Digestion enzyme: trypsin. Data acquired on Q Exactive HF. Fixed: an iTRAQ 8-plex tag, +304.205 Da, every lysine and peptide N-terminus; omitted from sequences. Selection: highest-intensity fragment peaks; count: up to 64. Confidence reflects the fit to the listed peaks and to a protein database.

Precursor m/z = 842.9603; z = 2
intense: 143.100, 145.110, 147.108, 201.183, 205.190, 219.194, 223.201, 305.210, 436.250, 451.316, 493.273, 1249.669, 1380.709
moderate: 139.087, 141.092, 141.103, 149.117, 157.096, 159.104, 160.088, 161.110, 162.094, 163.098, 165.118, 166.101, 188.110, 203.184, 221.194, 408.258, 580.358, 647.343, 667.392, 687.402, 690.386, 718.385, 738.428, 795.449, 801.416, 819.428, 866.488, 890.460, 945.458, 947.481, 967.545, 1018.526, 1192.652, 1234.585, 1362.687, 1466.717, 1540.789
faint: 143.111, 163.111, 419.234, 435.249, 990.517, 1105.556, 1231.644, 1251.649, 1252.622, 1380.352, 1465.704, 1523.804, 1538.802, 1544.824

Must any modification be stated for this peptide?
Modifications to report: none.

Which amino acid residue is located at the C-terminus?
K, that is, lysine.

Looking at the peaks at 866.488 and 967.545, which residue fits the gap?
The gap is 101.057, which matches threonine (T), residue mass 101.048.

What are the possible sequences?
MGPGATAGASEK
Posterior probability: 0.99

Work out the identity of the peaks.
305.210 is whole tag, 408.258 is a1+, 436.250 is b1+, 451.316 is y1+, 493.273 is b2+, 580.358 is y2+, 647.343 is b4+, 667.392 is y3+, 690.386 is a5+, 718.385 is b5+, 738.428 is y4+, 795.449 is y5+, 801.416 is b6-H2O+, 819.428 is b6+, 866.488 is y6+, 890.460 is b7+, 947.481 is b8+, 967.545 is y7+, 1018.526 is b9+, 1105.556 is b10+, 1192.652 is y10+, 1231.644 is y11-H2O+, 1234.585 is b11+, 1249.669 is y11+

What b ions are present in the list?
b1, b2, b4, b5, b6, b7, b8, b9, b10 and b11.

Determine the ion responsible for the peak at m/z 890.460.
The ion at m/z 890.460 is b7+, corresponding to the first 7 residues (MGPGATA), charge 1+.